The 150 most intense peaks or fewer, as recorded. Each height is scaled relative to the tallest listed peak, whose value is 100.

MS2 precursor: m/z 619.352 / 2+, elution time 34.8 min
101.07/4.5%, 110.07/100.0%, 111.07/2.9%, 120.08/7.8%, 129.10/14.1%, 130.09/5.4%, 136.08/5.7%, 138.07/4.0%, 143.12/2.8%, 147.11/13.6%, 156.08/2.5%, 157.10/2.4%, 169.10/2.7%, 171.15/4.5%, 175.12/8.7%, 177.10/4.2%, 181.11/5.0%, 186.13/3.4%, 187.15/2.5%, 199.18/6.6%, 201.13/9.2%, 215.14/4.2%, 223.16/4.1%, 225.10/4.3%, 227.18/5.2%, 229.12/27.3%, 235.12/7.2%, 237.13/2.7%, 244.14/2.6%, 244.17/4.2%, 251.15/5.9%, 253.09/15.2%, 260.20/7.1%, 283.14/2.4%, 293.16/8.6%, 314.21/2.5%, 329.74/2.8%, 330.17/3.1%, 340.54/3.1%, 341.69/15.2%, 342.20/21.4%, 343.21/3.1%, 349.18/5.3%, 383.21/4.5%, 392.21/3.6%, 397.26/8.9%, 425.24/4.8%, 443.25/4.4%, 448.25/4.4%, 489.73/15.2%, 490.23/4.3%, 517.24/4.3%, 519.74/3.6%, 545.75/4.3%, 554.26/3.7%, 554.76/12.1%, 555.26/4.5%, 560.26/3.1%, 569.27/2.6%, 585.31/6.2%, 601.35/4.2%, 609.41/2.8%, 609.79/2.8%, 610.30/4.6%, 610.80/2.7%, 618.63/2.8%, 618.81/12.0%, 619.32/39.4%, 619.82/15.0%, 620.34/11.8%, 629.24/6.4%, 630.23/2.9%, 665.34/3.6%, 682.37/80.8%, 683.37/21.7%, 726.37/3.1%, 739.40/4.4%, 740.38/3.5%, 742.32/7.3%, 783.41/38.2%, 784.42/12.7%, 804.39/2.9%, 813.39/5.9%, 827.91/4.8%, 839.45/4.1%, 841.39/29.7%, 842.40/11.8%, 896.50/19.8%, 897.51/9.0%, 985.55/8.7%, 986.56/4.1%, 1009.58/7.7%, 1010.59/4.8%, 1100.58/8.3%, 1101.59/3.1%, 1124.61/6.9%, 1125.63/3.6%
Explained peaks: 175.12 y(1) +R; 349.18 y(3) +SS; 448.25 y(4) +V; 585.31 y(5) +H; 293.16 y(5)^2; 682.37 y(6) +P; 341.69 y(6)^2; 783.41 y(7) +T; 392.21 y(7)^2; 896.50 y(8) +L; 1009.58 y(9) +L; 1124.61 y(10) +D; 229.12 b(2) +ID; 342.20 b(3) +L; 244.14 y(2)-18; 665.34 y(6)-17; 383.21 y(7)-18^2; 201.13 a(2); 314.21 a(3); 187.15 LT-28 internal; 199.18 LL-28 internal; 215.14 LT internal; 227.18 LL internal; 235.12 PH internal; 237.13 HV internal; 443.25 DLLT internal; 110.07 immonium H; 111.07 immonium H+i; 343.21 b(3)+i; 683.37 y(6)+i; 784.42 y(7)+i; 1125.63 y(10)+i
Top hit: IDLLTPHVSSR
Probability: 99%
Alternatives: none close
Intensity explained: 51%
Protein: Large ribosomal subunit protein bL19m (IMG1, P25626)
Taxon: Saccharomyces cerevisiae
Neutral mass: 1236.689 Da
Residues whose order the peaks leave open: none

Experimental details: Sample source (organism): Saccharomyces cerevisiae. Conditions of this sample: material: mitochondria; genotype: fmp40 deletion; method: Orbitrap Exploris 480, DDA positive mode. Proteins were subjected to digestion with trypsin. The technique used to fragment the peptides was HCD.